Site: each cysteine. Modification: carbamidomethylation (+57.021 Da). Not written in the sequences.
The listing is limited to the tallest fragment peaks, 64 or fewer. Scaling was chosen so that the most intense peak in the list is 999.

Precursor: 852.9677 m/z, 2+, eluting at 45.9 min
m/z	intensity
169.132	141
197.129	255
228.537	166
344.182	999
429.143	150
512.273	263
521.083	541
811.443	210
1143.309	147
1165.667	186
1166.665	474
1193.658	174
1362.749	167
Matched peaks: 344.182: y3 | 512.273: y5 | 197.129: internal-VP | 811.443: b9 | 1165.667: a13 | 1193.658: b13 | 169.132: internal-VP-CO
Top candidate: ARGLGDAAVPATIPAPVE
Reliability: tentative

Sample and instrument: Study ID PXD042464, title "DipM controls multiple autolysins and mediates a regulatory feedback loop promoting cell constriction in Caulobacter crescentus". Sample origin: Caulobacter vibrioides. Sample details: strain: NA1000 derivative; material: cells; extract: anti-FLAG co-immunoprecipitation after formaldehyde crosslinking. The peptides result from digestion with trypsin. Acquisition details: instrument Q Exactive Plus, fragmentation HCD.